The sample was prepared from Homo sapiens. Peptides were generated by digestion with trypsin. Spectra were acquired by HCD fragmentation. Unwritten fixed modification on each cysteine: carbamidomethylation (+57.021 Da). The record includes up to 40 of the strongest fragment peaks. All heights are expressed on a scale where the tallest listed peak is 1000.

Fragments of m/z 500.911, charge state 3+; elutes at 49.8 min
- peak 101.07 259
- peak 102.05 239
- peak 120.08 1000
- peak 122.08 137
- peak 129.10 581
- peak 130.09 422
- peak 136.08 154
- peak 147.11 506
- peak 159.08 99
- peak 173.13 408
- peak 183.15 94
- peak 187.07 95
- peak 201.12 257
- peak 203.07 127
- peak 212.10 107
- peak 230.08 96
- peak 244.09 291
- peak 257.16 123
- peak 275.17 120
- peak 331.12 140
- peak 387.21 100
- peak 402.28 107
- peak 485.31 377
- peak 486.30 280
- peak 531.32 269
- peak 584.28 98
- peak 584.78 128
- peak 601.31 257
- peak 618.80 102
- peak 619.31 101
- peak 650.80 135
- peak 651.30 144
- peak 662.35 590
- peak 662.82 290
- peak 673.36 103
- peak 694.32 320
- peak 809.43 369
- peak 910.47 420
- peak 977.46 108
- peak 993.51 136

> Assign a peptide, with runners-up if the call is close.
LSDQM(+15.99)TFMERVK [99%]

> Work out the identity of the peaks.
101.07 = Q immonium; 102.05 = E immonium; 120.08 = F immonium; 129.10 = y(1)-H2O; 130.09 = y(1)-NH3; 147.11 = y(1); 173.13 = a(2); 201.12 = b(2); 203.07 = int SD; 244.09 = int DQ; 257.16 = y(4)-H2O²⁺; 331.12 = int SDQ; 402.28 = y(3); 531.32 = y(4); 584.28 = y(9)-H2O²⁺; 584.78 = y(9)-NH3²⁺; 618.80 = y(10)-CH4SO²⁺; 650.80 = y(10)²⁺; 651.30 = y(10)²⁺ 13C; 694.32 = y(11)²⁺; 809.43 = y(6); 910.47 = y(7)

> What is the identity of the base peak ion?
Peak m/z 120.08 -> F immonium: the immonium ion of phenylalanine.

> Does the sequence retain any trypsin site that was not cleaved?
Yes, 1: after R10.

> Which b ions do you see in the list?
b2.